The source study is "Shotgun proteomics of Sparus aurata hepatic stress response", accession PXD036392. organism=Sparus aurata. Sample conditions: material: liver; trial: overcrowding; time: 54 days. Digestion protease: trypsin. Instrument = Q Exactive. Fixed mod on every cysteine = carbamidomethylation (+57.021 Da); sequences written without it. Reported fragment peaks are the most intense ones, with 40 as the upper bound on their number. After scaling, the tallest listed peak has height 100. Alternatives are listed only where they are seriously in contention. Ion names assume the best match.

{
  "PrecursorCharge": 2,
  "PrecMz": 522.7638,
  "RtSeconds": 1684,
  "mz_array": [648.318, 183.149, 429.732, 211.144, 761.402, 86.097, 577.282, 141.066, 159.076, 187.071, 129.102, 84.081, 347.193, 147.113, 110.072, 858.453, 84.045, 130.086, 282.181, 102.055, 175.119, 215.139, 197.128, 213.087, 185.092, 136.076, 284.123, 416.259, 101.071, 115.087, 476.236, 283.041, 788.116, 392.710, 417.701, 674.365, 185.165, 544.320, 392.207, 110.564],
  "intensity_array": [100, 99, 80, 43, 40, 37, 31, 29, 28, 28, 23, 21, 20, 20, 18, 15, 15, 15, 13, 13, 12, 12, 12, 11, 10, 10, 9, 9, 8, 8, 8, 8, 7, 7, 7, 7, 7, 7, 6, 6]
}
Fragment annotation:
- 147.113: y1
- 347.193: y3
- 476.236: y4
- 577.282: y5
- 648.318: y6
- 761.402: y7
- 858.453: y8
- 429.732: y8 2+
- 187.071: b2
- 284.123: b3
- 129.102: y1-H2O
- 130.086: y1-NH3
- 159.076: a2
- 183.149: PL-CO internal
- 185.092: DP-CO internal
- 211.144: PL internal
- 213.087: DP internal
- 282.181: PLA internal
- 84.045: immonium E-H2O
- 84.081: immonium K-NH3
- 86.097: immonium L/I
- 102.055: immonium E
Possible peptides:
* ADPLATEAEK: 99%
Calculated monoisotopic mass: 1043.5135 Da; Mass error: -0.4 ppm; Explained intensity: 79%; Cleavages seen: 7 of 9; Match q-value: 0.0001; Protein match: Aldehyde dehydrogenase 1 family member L1 (ALDH1L1, A0A671UEE5); Taxon: Sparus aurata; Observed mass: 1043.513 Da; Order not fixed by the main ion series: A1-D2, A8-E9